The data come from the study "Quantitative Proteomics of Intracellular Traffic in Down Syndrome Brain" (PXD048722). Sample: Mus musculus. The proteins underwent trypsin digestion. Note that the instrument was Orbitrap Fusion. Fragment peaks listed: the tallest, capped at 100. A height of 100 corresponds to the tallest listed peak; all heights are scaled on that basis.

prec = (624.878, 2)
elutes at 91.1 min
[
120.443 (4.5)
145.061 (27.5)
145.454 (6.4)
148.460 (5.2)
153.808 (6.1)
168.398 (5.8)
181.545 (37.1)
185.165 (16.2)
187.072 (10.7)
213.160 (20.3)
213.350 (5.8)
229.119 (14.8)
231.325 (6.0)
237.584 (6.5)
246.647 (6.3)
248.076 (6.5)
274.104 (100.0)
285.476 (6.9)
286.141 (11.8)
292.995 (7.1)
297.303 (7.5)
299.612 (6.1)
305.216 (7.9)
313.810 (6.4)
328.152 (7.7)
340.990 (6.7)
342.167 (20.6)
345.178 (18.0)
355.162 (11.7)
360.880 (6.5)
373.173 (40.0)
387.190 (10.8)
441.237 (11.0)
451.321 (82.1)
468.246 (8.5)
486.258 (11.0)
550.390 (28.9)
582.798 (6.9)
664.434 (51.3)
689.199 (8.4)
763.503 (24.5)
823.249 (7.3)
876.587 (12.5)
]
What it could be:
* SGEVLVNVK[TMTpro], 0.99
Modifications: a TMTpro tag on K9
Calculated mass: 1247.7410 Da
Matched intensity: 70%
Bond coverage: 7 of 8
Source protein: Eukaryotic translation initiation factor 3 subunit I (Eif3i, Q9QZD9)
Location: 177-185
Taxon: Mus musculus
Order not fixed by the main ion series: S1-G2
Peaks accounted for:
b2 145.061
int(VL-CO) 185.165
int(GE) 187.072
int(VL) 213.160
int(EV) 229.119
b3 274.104
int(GEV) 286.141
intact tag 305.216
a4 345.178
b4-H2O 355.162
b4 373.173
y1 451.321
b5-H2O 468.246
b5 486.258
y2 550.390
y3 664.434
y4 763.503
y5 876.587